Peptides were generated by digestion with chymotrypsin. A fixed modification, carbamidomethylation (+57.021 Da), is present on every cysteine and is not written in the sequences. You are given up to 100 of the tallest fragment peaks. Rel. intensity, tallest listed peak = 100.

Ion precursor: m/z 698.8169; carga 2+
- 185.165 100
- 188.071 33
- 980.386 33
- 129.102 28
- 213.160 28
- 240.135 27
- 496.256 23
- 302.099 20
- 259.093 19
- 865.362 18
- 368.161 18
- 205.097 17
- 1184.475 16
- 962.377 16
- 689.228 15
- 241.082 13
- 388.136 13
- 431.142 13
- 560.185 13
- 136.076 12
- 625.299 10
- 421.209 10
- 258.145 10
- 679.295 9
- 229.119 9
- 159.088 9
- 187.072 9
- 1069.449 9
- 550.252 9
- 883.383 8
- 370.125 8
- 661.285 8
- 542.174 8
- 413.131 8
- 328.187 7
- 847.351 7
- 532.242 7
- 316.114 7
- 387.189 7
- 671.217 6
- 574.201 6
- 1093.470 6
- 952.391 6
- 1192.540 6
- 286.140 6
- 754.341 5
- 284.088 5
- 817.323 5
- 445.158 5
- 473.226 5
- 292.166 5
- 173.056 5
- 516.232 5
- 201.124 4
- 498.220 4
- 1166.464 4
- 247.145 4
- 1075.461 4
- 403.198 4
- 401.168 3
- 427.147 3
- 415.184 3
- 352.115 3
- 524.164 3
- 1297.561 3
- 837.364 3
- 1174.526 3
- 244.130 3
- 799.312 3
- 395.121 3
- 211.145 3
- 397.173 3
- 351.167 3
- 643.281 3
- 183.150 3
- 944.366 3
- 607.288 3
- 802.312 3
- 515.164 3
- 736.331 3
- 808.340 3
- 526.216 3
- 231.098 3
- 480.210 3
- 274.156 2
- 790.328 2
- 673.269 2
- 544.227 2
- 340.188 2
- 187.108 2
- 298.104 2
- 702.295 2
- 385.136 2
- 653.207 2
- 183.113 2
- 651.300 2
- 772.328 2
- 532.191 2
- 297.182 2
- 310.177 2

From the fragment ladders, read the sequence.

Taking the precursor at m/z 698.8169 with its charge of 2+, we get a neutral mass of 1395.619 Da.

Starting from water plus a proton (19.018), the y series reads from the C-terminus:
y1 205.097: +186.079 = W
y2 368.161: +163.064 = Y
y3 496.256: +128.095 = K
y4 625.299: +129.043 = E
y5 754.341: +129.042 = E
y6 883.383: +129.042 = E
y 1069.449: +186.066 = tentatively W, or A + D, or E + G, order unknown
y 1184.475: +115.026 = D
y 1297.561: +113.086 = L/I
Subtracting the last y ion from MH+: 99.07 = V

b ions, from the N-terminus, starting at a proton (1.007):
b2 213.160: +212.153 = tentatively L/I + V, order unknown
b3 328.187: +115.027 = D
b 1192.540: +864.353 = a gap, left open
Delta mass, final b ion to full peptide (MH+ minus water): 186.08 = W

That gives VLD[gap 186.066]EEEKYW; these steps do not settle the rest. L stands for leucine or isoleucine, which have the same mass.

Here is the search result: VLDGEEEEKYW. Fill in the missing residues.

Gap 186.066 -> GE (186.064)
Total: 1395.619 Da calculated, 1395.619 Da from the precursor.

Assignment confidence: 0.99
Marked peaks:
ion	m/z
immonium Y	136.076
a2	185.165
y1	205.097
b2	213.160
DGE-H2O internal	284.088
LDG internal	286.140
GEE-H2O internal	298.104
DGE internal	302.099
b3-H2O	310.177
GEE internal	316.114
b3	328.187
y2	368.161
EEE-H2O internal	370.125
EEK internal	387.189
EEE internal	388.136
EKY-H2O internal	403.198
LDGE internal	415.184
EKY internal	421.209
DGEE internal	431.142
GEEE internal	445.158
y3	496.256
EEEK internal	516.232
EEKY internal	550.252
y4-H2O	607.288
y4	625.299
y5-H2O	736.331
y5	754.341
y6	883.383
y8	1069.449
y9-H2O	1166.464
b10-H2O	1174.526
y9	1184.475
b10	1192.540
y10	1297.561